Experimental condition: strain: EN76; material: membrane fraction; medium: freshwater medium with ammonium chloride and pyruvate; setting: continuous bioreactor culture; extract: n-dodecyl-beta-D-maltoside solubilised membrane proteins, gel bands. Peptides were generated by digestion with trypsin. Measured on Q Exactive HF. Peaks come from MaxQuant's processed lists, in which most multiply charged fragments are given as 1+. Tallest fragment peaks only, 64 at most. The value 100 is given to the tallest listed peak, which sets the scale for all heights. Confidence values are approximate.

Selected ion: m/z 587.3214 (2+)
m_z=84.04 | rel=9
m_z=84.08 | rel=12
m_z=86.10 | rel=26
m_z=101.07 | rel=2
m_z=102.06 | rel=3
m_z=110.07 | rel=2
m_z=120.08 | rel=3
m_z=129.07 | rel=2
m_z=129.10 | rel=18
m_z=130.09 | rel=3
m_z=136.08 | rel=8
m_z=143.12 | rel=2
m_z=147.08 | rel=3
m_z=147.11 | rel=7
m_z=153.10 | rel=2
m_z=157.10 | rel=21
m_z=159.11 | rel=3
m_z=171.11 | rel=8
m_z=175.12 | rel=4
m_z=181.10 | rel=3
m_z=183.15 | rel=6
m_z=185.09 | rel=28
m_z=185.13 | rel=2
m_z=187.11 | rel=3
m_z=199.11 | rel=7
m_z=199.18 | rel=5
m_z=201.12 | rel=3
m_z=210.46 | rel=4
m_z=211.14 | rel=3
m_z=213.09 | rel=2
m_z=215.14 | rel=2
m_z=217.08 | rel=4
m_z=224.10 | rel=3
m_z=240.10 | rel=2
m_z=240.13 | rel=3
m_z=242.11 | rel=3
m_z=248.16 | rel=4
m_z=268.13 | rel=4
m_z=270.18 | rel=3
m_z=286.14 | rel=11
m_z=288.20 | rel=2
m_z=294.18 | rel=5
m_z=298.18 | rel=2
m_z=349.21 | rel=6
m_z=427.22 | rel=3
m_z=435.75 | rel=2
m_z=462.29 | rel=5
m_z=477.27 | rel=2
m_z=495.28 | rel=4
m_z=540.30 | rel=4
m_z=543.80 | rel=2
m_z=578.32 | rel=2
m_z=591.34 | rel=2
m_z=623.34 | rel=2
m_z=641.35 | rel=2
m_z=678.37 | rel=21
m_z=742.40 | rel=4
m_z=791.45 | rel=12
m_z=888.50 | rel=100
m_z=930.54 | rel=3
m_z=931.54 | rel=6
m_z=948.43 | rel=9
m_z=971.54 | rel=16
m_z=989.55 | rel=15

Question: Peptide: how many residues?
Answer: Residues: 11.

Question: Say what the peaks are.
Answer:
84.04	Imm-E-H2O
84.08	Imm-K-NH3
86.10	Imm-L/I
102.06	Imm-E
129.10	y1-H2O
130.09	y1-NH3
147.11	y1
157.10	a2
171.11	int. PT-CO
181.10	int. PT-H2O
183.15	int. PL-CO
185.09	b2
199.11	int. PT
201.12	int. LS
211.14	int. PL
215.14	int. IT
217.08	int. SE
248.16	y2
268.13	b3-H2O
286.14	b3
298.18	int. PLS
349.21	y3
427.22	int. PLSE
435.75	y8-H2O^2+
462.29	y4
495.28	y9^2+
540.30	int. PLSEI
543.80	y10^2+
578.32	precursor-H2O^2+
591.34	y5
641.35	int. PLSEIT
678.37	y6
791.45	y7
888.50	y8
971.54	y9-H2O
989.55	y9

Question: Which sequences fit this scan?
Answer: SPTPLSEITTK [99%]

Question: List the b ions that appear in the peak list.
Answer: b2 and b3.